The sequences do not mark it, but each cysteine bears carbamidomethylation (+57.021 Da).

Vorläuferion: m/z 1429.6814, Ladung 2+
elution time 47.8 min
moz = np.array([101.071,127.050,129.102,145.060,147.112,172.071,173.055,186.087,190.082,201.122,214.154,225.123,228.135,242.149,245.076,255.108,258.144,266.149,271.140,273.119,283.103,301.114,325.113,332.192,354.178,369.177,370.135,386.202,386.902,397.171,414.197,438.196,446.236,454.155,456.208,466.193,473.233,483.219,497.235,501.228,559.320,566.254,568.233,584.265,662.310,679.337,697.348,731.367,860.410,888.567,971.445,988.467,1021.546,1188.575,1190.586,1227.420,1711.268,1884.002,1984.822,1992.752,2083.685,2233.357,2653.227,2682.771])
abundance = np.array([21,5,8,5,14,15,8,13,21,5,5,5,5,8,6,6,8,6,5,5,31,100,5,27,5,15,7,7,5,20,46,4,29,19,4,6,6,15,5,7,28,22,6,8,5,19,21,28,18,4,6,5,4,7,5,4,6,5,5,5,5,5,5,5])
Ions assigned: 147.112 y1+ +K | 332.192 y3+ +GQ | 446.236 y4+ +N | 559.320 y5+ +L | 731.367 y7+ +GD | 860.410 y8+ +E | 988.467 y9+ +Q | 1188.575 y11+ +SL | 173.055 b2+ +N[+0.9840]G | 301.114 b3+ +Q | 414.197 b4+ +L | 501.228 b5+ +S | 129.102 y1-H2O+ | 258.144 y2-NH3+ | 971.445 y9-NH3+ | 283.103 b3-H2O+ | 397.171 b4-NH3+ | 483.219 b5-H2O+ | 584.265 b6-H2O+ | 697.348 b7-H2O+ | 145.060 a2+ | 273.119 a3+ | 386.202 a4+ | 473.233 a5+ | 172.071 internal NG | 186.087 internal GQ | 201.122 internal LS | 214.154 internal QL-CO | 228.135 internal IN | 242.149 internal QL | 245.076 internal DE | 271.140 internal NGV | 101.071 imm Q
Possible identities:
1. N[+0.9840]GQLSTINGVAEQDELSLQEGDLNGQK (75%)
2. NGQ[+0.9840]LSTINGVAEQDELSLQEGDLNGQK (15%)
The site of the modification is ambiguous.
Protein's organism: Homo sapiens
Observed mass: 2857.348 Da

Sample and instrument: The sample comes from Homo sapiens. Enzymatic digestion was performed using trypsin. The experiment used HCD for fragmentation.